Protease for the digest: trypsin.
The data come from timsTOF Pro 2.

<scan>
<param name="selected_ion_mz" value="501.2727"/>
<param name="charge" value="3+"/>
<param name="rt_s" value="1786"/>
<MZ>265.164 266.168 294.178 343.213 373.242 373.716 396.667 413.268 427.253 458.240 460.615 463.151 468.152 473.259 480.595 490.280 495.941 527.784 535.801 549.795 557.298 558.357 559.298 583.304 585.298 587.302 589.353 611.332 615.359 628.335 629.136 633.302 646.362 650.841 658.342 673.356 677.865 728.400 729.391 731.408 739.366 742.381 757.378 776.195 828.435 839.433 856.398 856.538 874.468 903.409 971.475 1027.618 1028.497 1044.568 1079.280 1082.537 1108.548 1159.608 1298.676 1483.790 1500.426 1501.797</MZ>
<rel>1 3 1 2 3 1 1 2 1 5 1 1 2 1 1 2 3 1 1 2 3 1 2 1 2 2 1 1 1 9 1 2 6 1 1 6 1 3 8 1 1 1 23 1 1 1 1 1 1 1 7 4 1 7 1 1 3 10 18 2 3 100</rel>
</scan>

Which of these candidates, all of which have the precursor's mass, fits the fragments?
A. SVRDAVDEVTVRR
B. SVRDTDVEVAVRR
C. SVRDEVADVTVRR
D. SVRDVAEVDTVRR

D, i.e. SVRDVAEVDTVRR.

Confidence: confident
Peak identities: 266.168 [y4(2+)], 646.362 [y5], 874.468 [y7], 473.259 [y8(2+)], 1044.568 [y9], 1159.608 [y10], 658.342 [y11(2+)], 343.213 [b3], 458.240 [b4], 557.298 [b5], 628.335 [b6], 757.378 [b7], 971.475 [b9], 413.268 [y3-17], 728.400 [y6-17], 1298.676 [y11-17], 739.366 [b7-18], 839.433 [b8-17], 1501.797 [p]